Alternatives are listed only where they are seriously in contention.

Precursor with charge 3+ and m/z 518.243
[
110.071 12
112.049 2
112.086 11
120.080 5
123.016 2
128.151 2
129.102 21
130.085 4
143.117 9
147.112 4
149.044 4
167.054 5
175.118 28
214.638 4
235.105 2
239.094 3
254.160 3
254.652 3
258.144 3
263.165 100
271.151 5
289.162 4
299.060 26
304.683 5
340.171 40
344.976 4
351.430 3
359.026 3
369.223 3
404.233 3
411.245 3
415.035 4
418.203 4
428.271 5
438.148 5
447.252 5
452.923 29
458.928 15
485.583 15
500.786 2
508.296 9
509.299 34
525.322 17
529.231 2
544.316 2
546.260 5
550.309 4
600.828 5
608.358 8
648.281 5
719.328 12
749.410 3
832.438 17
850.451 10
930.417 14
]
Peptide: RNS(ph)PLAQT(ph)PPRR - firm, 99%
Mods: phosphorylation on S3 and phosphorylation on T8 | Elemental formula: C58H103N23O23P2 | Calculated monoisotopic mass: 1551.7072 Da | Explained intensity: 60% | Precursor neutral mass: 1551.707 Da | Order not shown by the fragments: R1-N2, P4-L5, Q7-T8, P10-R11
Marked peaks: 112.086 immonium R-NH3, 175.118 y1, 214.638 y3(2+), 254.160 internal-PR, 254.652 y4-NH3(2+), 263.165 y4(2+), 271.151 b2, 304.683 y5-H3PO4(2+), 340.171 b3-H3PO4, 404.233 y7-H3PO4(2+), 411.245 y3-NH3, 428.271 y3, 438.148 b3, 485.583 parent-H3PO4(3+), 508.296 y4-NH3, 509.299 y9-H3PO4(2+), 525.322 y4, 550.309 b5-H3PO4, 608.358 y5-H3PO4, 648.281 b5, 719.328 b6, 749.410 b7-H3PO4, 930.417 b8-H3PO4

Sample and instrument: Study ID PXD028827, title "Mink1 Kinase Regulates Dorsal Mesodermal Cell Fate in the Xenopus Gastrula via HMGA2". This sample is of Xenopus tropicalis origin. Experimental condition: material: whole embryo lysate, soluble fraction; genotype: wild type; treatment: uninjected control; time: stage 12. Instrument of acquisition: LTQ Orbitrap Elite.